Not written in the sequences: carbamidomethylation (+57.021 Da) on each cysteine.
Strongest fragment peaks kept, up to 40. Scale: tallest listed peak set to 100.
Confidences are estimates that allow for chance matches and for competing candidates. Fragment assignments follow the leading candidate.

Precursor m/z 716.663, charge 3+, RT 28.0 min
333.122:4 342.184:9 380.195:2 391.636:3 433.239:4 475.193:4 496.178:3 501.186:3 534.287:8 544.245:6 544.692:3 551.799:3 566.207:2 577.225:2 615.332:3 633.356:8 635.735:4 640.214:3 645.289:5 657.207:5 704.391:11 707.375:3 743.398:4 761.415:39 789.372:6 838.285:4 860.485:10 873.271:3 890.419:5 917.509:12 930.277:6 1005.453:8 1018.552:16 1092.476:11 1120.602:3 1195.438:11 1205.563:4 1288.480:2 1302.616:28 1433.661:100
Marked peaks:
433.239  y4
534.287  y5
633.356  y6
704.391  y7
761.415  y8
860.485  y9
917.509  y10
1018.552  y11
333.122  b3
496.178  b4
873.271  b7
930.277  b8
1288.480  b12
743.398  y8-H2O
551.799  y12-NH3^2
Best hit: TACYCGCGVTTGVGAVTNTAK [90%]
Mods: only the fixed ones
Calculated monoisotopic mass: 2146.9446 Da
Bond coverage: 12 of 20
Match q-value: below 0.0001
From protein: S-(hydroxymethyl)glutathione dehydrogenase (CCNA_02601, A0A0H3CCJ0)
Residues: 163-183
Order not fixed by the main ion series: T1-C3, C5-C7, V9-T10, N18-K21
Further peaks fit a co-eluting peptide: MPISDTGDELEAR [z=2] - b3 342.184, b5 544.245, b6 645.289, y7 789.372, y8 890.419, y9 1005.453, y10 1092.476, y11 1205.563, y12 1302.616

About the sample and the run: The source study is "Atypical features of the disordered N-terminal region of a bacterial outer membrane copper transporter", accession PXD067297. The sample material stems from Caulobacter vibrioides NA1000. Experimental condition: strain: NA1000; medium: PYE. The proteins had been digested by trypsin. For these measurements the instrument was timsTOF Pro.